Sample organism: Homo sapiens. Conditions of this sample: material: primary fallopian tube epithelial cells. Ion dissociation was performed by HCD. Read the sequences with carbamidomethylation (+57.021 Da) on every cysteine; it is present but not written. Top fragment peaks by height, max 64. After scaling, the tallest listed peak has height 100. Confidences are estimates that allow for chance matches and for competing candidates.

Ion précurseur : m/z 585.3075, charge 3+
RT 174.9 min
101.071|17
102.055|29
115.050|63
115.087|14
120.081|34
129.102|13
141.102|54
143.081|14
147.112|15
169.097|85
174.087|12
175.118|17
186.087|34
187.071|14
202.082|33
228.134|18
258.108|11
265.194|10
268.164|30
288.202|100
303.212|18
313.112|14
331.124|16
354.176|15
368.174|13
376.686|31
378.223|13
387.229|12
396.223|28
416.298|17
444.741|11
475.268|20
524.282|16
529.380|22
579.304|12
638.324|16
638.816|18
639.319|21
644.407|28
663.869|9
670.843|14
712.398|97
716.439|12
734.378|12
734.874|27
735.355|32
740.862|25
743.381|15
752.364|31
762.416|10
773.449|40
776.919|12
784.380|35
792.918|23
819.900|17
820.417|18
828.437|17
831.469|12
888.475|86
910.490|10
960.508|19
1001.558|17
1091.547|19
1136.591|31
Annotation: 101.071 (imm Q) | 102.055 (imm E) | 129.102 (y1-18) | 141.102 (a2) | 147.112 (y1) | 169.097 (b2) | 228.134 (internal VQ) | 265.194 (y4^2) | 268.164 (b3) | 303.212 (y2) | 378.223 (y6-18^2) | 387.229 (y6^2) | 396.223 (b4) | 416.298 (y3) | 444.741 (y7^2) | 524.282 (b5) | 529.380 (y4) | 579.304 (parent-17^3) | 638.324 (b6) | 644.407 (y5) | 670.843 (y11-17^2) | 734.378 (y12-18^2) | 734.874 (y12-17^2) | 743.381 (y12^2) | 752.364 (b7) | 773.449 (y6) | 792.918 (y13^2) | 828.437 (y14^2) | 888.475 (y7) | 1001.558 (y8)
Peptide: PAVQQNNLDEDLIRK at M+1 (fairly high, 90%)
Molecular formula: C74H125N23O26
Calculated monoisotopic mass: 1751.9166 Da
From protein: Ubiquitin-like modifier-activating enzyme 1 (UBA1, P22314)
Observed mass: 1752.901 Da (M+1 peak)
Stretches of unproven order: none